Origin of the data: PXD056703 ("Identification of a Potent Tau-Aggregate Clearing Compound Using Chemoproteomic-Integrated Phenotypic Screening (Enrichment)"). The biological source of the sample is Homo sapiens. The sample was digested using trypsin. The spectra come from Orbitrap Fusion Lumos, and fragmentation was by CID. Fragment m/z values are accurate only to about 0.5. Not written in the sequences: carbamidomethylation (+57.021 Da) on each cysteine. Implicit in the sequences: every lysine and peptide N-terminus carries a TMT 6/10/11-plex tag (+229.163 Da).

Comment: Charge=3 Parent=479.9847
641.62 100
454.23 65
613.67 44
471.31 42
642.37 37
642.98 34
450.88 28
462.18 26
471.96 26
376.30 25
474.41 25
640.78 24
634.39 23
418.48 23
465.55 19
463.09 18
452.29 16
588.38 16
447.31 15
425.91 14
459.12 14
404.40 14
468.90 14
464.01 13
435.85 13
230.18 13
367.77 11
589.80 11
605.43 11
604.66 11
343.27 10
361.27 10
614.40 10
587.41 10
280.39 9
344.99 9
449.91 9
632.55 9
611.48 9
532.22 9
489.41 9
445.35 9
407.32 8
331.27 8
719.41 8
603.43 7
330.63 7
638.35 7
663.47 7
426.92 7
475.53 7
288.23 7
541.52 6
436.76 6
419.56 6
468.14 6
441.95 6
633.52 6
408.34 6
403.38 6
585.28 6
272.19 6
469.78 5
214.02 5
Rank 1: KGFSIAK
Reliability: fairly confident
PTMs: only the fixed ones; Theoretical neutral mass: 1436.9324 Da; Error: -0.1 ppm; Share of listed intensity explained: 5%; Bonds covered: 3 of 6; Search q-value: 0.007; Source protein: Gamma-synuclein (SNCG, O76070); Position in protein: 6-12; Observed mass: 1436.932 Da
Annotated peaks: 376.30 -> y1; 447.31 -> y2; 587.41 -> b1